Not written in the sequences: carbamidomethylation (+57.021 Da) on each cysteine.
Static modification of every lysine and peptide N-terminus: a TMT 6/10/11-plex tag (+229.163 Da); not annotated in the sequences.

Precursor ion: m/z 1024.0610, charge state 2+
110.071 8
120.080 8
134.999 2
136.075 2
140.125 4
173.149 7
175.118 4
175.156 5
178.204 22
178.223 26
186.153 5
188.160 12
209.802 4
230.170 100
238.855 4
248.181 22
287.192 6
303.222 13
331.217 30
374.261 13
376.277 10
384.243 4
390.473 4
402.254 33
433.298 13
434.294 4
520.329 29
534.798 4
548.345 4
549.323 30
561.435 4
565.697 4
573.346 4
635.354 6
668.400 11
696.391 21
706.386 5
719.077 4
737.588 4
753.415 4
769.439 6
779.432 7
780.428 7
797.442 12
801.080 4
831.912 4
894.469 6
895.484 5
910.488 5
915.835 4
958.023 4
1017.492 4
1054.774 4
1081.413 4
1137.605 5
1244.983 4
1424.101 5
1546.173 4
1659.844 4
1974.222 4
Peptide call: TAFFTISGVSTADSGK
Match confidence: 0.99
Not ruled out: none close
Formula: C86[13C]8H149N19[15N]2O29; Calculated monoisotopic mass: 2046.1039 Da; Precursor mass error: +1.7 ppm; Share of listed intensity explained: 60%; Backbone bonds with an ion: 12 of 15; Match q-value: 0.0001; Observed mass: 2046.107 Da
Peak annotations: F immonium at 120.080, cleaved tag at 230.170, a1 at 303.222, b1 at 331.217, a2 at 374.261, y1 at 376.277, b2-H2O at 384.243, b2 at 402.254, y2 at 433.298, y3 at 520.329, b3 at 549.323, y4 at 635.354, a4 at 668.400, b4 at 696.391, y5 at 706.386, a5 at 769.439, b5-H2O at 779.432, b5 at 797.442, y7 at 894.469, y10 at 1137.605

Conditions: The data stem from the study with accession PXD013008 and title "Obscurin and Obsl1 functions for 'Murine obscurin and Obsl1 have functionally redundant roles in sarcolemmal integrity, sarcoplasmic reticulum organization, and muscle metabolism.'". The sample was obtained from Mus musculus. Recorded for this sample: run type: fraction series; material: soleus muscle. Digestion was done with trypsin. Peptides were fragmented with HCD and the spectra were recorded on LTQ Orbitrap Elite.